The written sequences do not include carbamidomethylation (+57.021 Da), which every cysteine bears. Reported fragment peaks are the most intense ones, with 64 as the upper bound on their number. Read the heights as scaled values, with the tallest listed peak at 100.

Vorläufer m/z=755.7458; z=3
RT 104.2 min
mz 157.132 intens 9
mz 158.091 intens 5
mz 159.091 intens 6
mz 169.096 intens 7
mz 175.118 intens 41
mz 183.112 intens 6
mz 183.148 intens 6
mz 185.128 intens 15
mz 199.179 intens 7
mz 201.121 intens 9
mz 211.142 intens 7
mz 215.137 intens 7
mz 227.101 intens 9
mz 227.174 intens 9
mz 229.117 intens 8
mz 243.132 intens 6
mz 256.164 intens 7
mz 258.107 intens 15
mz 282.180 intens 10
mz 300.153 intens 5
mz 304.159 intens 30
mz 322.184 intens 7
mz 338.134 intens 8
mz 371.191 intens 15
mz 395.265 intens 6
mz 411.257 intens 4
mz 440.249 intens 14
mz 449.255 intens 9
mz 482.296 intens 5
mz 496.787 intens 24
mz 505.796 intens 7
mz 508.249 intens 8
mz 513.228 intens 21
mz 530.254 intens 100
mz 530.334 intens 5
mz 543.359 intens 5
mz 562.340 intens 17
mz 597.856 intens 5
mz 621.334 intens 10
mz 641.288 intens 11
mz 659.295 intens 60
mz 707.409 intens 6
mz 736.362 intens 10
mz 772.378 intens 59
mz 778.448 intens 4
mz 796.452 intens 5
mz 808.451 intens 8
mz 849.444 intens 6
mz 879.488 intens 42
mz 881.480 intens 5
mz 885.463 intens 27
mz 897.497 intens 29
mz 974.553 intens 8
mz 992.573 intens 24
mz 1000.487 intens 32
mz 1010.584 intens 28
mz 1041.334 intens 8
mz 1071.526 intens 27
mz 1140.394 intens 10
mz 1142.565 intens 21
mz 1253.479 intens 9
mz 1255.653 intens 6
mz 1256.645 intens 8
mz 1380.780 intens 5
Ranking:
1) APLLSGGSLTILAADLLEPEER: 0.99
Mods: none | Molecular formula: C100H169N25O34 | Theoretical neutral mass: 2264.2264 Da | Precursor mass error: -4.8 ppm | Matched intensity: 79% | Bond coverage: 16 of 21 | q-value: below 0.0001 | Source protein: Uncharacterized protein (NITMOv2_3138, A0A0K2GG02) | Position in protein: 84-105 | Observed mass: 2264.216 Da | Residues whose order the peaks leave open: A1-P2, G6-L9, P19-E20
Labelled peaks:
mz 157.132 intens 9 (LA-CO internal)
mz 158.091 intens 5 (y1-NH3)
mz 159.091 intens 6 (?)
mz 169.096 intens 7 (b2)
mz 175.118 intens 41 (y1)
mz 183.112 intens 6 (LS-H2O internal)
mz 183.148 intens 6 (PL-CO internal)
mz 185.128 intens 15 (LA internal)
mz 199.179 intens 7 (LL-CO internal)
mz 201.121 intens 9 (LS internal)
mz 211.142 intens 7 (PL internal)
mz 215.137 intens 7 (LT internal)
mz 227.101 intens 9 (EP internal)
mz 227.174 intens 9 (LL internal)
mz 229.117 intens 8 (DL internal)
mz 243.132 intens 6 (LE internal)
mz 256.164 intens 7 (LAA internal)
mz 258.107 intens 15 (AAD internal)
mz 282.180 intens 10 (b3)
mz 300.153 intens 5 (ADL internal)
mz 304.159 intens 30 (y2)
mz 322.184 intens 7 (?)
mz 338.134 intens 8 (?)
mz 371.191 intens 15 (LAAD internal)
mz 395.265 intens 6 (b4)
mz 411.257 intens 4 (PLLS internal)
mz 440.249 intens 14 (?)
mz 449.255 intens 9 (?)
mz 482.296 intens 5 (b5)
mz 496.787 intens 24 (?)
mz 505.796 intens 7 (?)
mz 508.249 intens 8 (?)
mz 513.228 intens 21 (y4-NH3)
mz 530.254 intens 100 (y4)
mz 530.334 intens 5 (?)
mz 543.359 intens 5 (?)
mz 562.340 intens 17 (?)
mz 597.856 intens 5 (?)
mz 621.334 intens 10 (?)
mz 641.288 intens 11 (y5-H2O)
mz 659.295 intens 60 (y5)
mz 707.409 intens 6 (?)
mz 736.362 intens 10 (?)
mz 772.378 intens 59 (y6)
mz 778.448 intens 4 (b9-H2O)
mz 796.452 intens 5 (b9)
mz 808.451 intens 8 (?)
mz 849.444 intens 6 (?)
mz 879.488 intens 42 (b10-H2O)
mz 881.480 intens 5 (?)
mz 885.463 intens 27 (y7)
mz 897.497 intens 29 (b10)
mz 974.553 intens 8 (?)
mz 992.573 intens 24 (b11-H2O)
mz 1000.487 intens 32 (y8)
mz 1010.584 intens 28 (b11)
mz 1041.334 intens 8 (?)
mz 1071.526 intens 27 (y9)
mz 1140.394 intens 10 (?)
mz 1142.565 intens 21 (y10)
mz 1253.479 intens 9 (?)
mz 1255.653 intens 6 (y11)
mz 1256.645 intens 8 (?)
mz 1380.780 intens 5 (b15)

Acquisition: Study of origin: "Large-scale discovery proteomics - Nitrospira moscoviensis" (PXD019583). Species of origin: Nitrospira moscoviensis. Conditions of this sample: run type: fraction series; strain: M-1; genome: NZ_CP011801.1; material: cells; medium: NOB mineral salts medium with nitrite; setting: membrane bioreactor, steady state; extract: soluble protein fraction, high pH reversed-phase fractionated; fraction: high pH fraction 6. The digest was prepared with trypsin. Recorded on Q Exactive.